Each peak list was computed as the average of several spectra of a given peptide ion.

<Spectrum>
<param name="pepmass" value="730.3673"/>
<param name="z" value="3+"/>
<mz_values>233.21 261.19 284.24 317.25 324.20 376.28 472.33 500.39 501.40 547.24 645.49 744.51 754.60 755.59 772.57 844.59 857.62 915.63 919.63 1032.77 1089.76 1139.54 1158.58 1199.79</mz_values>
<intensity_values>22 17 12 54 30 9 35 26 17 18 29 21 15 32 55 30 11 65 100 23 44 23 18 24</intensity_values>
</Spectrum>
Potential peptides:
* HADFPGSN[+0.9840]N[+0.9840]GTGLFQTIIGLK (very likely, 90%)
Mods: deamidation on N8 and deamidation on N9 | Formula: C98H149N25O32 | Theoretical neutral mass: 2188.0800 Da | Intensity explained: 51%
Fragment matches: y3 at 317.25, b3 at 324.20, b10^2 at 500.39, y7-H2O at 754.60, y7 at 772.57, y8 at 919.63, y9 at 1032.77, y10 at 1089.76, b12-H2O at 1139.54

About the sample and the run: The sample under study is from Zea mays. Fragmentation method: HCD. Low-resolution MS/MS; allow 0.5 m/z on fragment masses.